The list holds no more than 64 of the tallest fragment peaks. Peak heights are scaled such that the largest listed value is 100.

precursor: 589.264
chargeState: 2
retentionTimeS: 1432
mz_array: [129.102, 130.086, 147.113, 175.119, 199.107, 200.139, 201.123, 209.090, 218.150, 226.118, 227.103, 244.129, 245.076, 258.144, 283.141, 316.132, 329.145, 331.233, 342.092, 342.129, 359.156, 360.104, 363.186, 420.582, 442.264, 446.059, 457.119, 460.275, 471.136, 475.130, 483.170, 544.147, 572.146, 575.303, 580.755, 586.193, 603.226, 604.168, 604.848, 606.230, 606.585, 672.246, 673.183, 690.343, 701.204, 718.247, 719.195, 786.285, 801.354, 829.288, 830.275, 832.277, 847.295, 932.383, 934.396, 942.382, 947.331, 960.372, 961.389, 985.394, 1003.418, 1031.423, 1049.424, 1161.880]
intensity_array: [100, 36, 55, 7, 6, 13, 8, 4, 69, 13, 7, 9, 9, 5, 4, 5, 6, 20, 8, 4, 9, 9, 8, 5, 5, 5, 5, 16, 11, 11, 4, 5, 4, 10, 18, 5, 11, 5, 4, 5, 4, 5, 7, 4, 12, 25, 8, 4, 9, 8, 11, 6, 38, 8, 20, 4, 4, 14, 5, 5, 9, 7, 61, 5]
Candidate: KDDT(+27.99)DDEIAK
Probability: 0.90
PTMs: formylation on T4; Intensity explained: 79%; Source protein: Calnexin (CANX, P27824); Protein positions: 90-99; Order taken from the database: T4-D5
Peak identities: y(1)-H2O 129.102, y(1)-NH3 130.086, y(1) 147.113, y(2)-H2O 200.139, y(2)-NH3 201.123, y(2) 218.150, b(2)-H2O 226.118, b(2)-NH3 227.103, b(2) 244.129, int(DT(+27.99)) 245.076, y(3) 331.233, int(DDT(+27.99)-H2O) 342.092, b(3)-NH3 342.129, b(3) 359.156, int(DDT(+27.99)) 360.104, y(4)-H2O 442.264, y(4) 460.275, int(DDT(+27.99)D) 475.130, y(5) 575.303, p-NH3++ 580.755, b(5)-NH3 586.193, b(5) 603.226, b(6) 718.247, y(7)-H2O 801.354, b(7)-H2O 829.288, b(7)-NH3 830.275, b(7) 847.295, a(8) 932.383, y(8) 934.396, b(8) 960.372, a(9) 1003.418, b(9) 1031.423, y(9) 1049.424

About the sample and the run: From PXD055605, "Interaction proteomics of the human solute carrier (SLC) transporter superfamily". Sampled organism(s): Homo sapiens. Doxycycline-induced (1 µg/mL, 24 h) tagged SLC in HEK 293 cells; NP-40 lysis, StrepTactin pulldown, SDS elution, SP3 trypsin/Lys-C digestion, C18 stage-tip; label-free nano-LC-MS/MS on Q Exactive with 50 cm C18 column. Digestion enzyme: trypsin. Precursors were fragmented using HCD; instrument: Q Exactive.